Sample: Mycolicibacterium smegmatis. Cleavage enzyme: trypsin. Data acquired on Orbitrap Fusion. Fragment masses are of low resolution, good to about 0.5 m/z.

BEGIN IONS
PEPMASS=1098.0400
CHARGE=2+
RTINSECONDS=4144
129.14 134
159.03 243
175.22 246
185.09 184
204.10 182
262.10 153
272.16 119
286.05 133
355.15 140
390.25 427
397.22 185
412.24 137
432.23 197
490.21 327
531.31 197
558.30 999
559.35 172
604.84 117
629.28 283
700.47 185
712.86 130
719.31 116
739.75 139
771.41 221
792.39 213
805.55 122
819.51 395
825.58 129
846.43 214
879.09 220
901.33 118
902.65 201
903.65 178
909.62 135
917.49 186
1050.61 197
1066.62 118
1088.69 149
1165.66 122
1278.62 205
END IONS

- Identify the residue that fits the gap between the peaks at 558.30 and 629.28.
  A difference of 70.98 is observed; it matches alanine (A), residue mass 71.04.

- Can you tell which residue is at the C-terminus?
  K, lysine.

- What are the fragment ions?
  204.10 y2, 390.25 y3, 558.30 y5, 629.28 y6, 700.47 y7, 771.41 y8, 1050.61 y11, 1165.66 y12, 1278.62 y13, 175.22 b2, 490.21 b5, 846.43 b8, 917.49 b9, 712.86 b14(2+), 819.51 b17(2+), 129.14 y1-18, 286.05 b3-18, 159.03 imm(W), 559.35 y5 M+1

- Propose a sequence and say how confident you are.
  SSEADIDKALDAAHAAAPAWGK - very strong